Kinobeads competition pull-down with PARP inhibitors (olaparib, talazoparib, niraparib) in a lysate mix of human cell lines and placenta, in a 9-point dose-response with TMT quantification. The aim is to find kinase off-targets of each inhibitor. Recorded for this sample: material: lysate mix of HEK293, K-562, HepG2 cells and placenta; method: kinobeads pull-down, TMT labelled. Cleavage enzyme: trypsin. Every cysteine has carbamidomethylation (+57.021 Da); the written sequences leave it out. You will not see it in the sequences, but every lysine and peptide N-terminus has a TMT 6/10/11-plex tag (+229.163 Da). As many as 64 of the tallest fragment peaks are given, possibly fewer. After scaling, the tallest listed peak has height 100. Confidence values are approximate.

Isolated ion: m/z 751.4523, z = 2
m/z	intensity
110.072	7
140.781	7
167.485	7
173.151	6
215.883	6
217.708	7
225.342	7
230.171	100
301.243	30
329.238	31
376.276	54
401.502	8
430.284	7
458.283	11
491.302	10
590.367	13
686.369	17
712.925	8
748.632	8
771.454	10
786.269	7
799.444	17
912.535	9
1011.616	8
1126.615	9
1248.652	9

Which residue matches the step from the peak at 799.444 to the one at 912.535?
They sit 113.091 apart, and that matches leucine or isoleucine (L/I) (residue mass 113.084).

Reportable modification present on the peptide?
None.

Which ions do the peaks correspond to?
{"376.276": "y1", "491.302": "y2", "590.367": "y3", "329.238": "b1", "458.283": "b2", "686.369": "b4", "799.444": "b5", "912.535": "b6", "1011.616": "b7", "1126.615": "b8", "301.243": "a1", "430.284": "a2", "771.454": "a5", "230.171": "intact tag"}

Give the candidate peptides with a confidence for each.
1. VENNLIVDK - confident